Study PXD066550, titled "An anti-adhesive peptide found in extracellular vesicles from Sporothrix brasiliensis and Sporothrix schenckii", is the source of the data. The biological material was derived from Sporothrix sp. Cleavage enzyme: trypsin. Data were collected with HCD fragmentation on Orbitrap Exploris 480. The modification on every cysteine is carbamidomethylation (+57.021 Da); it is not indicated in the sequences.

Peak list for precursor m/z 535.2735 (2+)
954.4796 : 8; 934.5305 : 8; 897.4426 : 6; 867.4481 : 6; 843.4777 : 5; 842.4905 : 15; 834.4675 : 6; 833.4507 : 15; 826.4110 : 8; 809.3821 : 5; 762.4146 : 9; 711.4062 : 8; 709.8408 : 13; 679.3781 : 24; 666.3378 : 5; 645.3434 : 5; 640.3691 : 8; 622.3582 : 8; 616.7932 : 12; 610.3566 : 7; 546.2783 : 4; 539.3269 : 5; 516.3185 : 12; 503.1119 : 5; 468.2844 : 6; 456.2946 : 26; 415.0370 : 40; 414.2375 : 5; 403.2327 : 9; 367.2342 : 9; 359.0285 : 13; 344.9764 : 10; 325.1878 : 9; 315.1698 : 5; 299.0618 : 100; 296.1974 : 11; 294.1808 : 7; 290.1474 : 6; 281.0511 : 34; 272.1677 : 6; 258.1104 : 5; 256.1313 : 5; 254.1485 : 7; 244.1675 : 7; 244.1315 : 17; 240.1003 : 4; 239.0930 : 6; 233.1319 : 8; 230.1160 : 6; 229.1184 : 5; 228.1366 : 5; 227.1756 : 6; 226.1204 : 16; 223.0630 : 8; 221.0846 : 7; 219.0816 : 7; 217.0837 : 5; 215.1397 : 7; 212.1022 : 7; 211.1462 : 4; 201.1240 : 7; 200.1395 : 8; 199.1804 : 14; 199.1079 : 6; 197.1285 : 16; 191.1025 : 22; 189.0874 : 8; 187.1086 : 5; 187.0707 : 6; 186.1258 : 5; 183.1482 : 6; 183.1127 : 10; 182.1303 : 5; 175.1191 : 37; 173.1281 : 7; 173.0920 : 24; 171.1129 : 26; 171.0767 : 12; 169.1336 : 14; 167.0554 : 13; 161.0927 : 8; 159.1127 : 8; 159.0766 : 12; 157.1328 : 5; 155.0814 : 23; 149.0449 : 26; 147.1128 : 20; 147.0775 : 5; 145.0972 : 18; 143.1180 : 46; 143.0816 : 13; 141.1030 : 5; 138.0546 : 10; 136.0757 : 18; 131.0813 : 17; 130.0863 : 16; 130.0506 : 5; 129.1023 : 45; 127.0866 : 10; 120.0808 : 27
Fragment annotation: 175.1191 -> y1, 290.1474 -> y2, 403.2327 -> y3, 516.3185 -> y4, 679.3781 -> y5, 826.4110 -> y6, 897.4426 -> y7, 173.0920 -> b2, 244.1315 -> b3, 762.4146 -> y6-CH4SO, 809.3821 -> y6-NH3, 833.4507 -> y7-CH4SO, 155.0814 -> b2-H2O, 226.1204 -> b3-H2O, 145.0972 -> a2, 136.0757 -> immonium Y
Interpretation: ATAM[Oxidation]YLIDR
Conf.: 0.99
Mods: oxidation on M4
Molecular formula: C46H76N12O15S
Matched intensity: 20%
Bond coverage: 7 of 8
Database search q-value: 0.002
Measured neutral mass: 1068.532 Da
Order not fixed by the main ion series: A1-T2